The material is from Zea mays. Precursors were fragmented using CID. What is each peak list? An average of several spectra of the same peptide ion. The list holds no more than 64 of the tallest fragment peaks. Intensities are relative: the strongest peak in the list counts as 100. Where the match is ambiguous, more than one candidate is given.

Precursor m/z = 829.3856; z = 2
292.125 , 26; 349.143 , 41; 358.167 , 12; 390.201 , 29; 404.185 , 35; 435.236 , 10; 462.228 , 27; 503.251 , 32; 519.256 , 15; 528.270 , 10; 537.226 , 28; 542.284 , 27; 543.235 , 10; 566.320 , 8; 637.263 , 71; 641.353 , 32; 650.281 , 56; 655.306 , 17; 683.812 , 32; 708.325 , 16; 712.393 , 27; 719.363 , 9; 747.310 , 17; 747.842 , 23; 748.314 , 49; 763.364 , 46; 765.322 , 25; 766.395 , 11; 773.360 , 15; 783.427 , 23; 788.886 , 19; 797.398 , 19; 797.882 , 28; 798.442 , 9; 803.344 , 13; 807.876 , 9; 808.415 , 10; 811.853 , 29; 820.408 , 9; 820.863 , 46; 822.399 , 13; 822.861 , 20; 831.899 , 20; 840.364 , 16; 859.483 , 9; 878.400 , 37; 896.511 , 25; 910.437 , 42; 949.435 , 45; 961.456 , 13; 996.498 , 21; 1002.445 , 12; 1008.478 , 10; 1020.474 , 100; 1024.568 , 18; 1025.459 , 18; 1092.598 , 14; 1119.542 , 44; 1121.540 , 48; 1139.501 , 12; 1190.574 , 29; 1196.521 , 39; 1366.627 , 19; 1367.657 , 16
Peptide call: YQGLGNDFIM[+15.9949]VDNR, probability 0.99
Modified residues: oxidation on M10; Theoretical neutral mass: 1656.7566 Da; Share of listed intensity explained: 39%; Order taken from the database: D12-R14
Annotated peaks:
292.125 → b2
349.143 → b3
404.185 → y3
462.228 → b4
503.251 → y4
519.256 → b5
650.281 → y5
655.306 → y11^2
683.812 → y12^2
747.842 → y13^2
748.314 → b7
763.364 → y6
820.863 → parent-17^2
910.437 → y7
961.456 → y8-64
1008.478 → b9
1025.459 → y8
1139.501 → y9
1190.574 → b11-64
1196.521 → y10
1366.627 → y12